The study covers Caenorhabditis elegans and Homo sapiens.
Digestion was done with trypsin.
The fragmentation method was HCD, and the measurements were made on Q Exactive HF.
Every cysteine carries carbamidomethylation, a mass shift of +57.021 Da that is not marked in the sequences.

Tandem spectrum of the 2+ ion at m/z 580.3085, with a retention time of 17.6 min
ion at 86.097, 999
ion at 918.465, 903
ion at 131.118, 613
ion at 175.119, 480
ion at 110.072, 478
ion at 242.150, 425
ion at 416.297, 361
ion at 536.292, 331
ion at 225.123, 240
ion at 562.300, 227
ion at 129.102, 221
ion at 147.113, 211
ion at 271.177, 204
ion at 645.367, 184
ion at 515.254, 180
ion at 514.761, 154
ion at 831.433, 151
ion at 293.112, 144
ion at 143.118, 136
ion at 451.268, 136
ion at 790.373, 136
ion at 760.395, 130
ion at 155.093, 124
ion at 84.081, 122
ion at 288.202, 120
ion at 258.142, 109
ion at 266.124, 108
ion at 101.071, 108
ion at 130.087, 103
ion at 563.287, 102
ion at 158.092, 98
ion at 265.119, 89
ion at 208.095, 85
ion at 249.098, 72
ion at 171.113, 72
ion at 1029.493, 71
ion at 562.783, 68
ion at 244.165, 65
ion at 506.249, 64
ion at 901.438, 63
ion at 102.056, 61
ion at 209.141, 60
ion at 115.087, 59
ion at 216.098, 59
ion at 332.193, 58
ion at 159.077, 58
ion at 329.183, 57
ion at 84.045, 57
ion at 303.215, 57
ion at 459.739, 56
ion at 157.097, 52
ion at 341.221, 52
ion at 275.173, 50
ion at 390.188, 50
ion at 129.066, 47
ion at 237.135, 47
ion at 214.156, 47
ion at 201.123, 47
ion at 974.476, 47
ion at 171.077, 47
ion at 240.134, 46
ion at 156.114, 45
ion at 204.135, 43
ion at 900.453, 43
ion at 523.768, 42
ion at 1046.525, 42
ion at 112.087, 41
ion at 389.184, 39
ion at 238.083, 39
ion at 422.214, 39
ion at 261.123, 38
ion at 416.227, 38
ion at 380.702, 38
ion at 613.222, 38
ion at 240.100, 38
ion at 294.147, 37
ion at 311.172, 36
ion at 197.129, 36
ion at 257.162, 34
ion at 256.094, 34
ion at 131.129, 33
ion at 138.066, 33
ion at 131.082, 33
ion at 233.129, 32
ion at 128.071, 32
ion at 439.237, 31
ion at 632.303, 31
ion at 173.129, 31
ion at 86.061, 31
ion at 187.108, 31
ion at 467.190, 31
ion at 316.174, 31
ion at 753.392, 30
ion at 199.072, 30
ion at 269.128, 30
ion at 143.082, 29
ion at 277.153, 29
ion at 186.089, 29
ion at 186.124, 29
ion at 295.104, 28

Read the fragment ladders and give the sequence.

Precursor m/z 580.3085, charge 2+, neutral mass 1158.602 Da.

y ions: C-terminus first, starting mass water plus a proton (19.018):
y1 147.113: +128.095 = K
y2 303.215: +156.102 = R
y3 416.297: +113.082 = L/I
y5 645.367: +229.070 = a mass that would fit D + N
y6 760.395: +115.028 = D
y7 831.433: +71.038 = A
y8 918.465: +87.032 = S
y9 1046.525: +128.060 = Q
Step from the last y ion to MH+: 113.08 = L/I

Start at 1.007 (a proton) and follow the b series from the N-terminus:
b2 242.150: +241.143 = a mass that would fit L/I + Q
b3 329.183: +87.033 = S
b 515.254: +186.071 = a mass that would fit W, or A + D, or E + G

From these steps alone: LQSAD[gap 229.070]LRK. I and L are not distinguished.

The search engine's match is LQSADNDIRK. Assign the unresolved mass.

229.070 Da is ND, whose residues add up to 229.070.
The whole peptide comes to 1158.599 Da, against 1158.602 measured.

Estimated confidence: near certain
Annotation: Imm-Q-NH3 84.045 | Imm-K-NH3 84.081 | Imm-L/I 86.097 | Imm-Q 101.071 | Imm-R-NH3 112.087 | y1-H2O 129.102 | y1-NH3 130.087 | internal SA-CO 131.082 | y1 147.113 | internal SA 159.077 | a2 214.156 | internal QS 216.098 | b2-NH3 225.123 | b2 242.150 | y2 303.215 | b3-H2O 311.172 | b3 329.183 | y6(2+) 380.702 | y7(2+) 416.227 | y3 416.297 | y8(2+) 459.739 | y9-H2O(2+) 514.761 | b5 515.254 | y9(2+) 523.768 | y5 645.367 | y6 760.395 | y7 831.433 | y8-H2O 900.453 | y8-NH3 901.438 | y8 918.465 | y9-NH3 1029.493 | y9 1046.525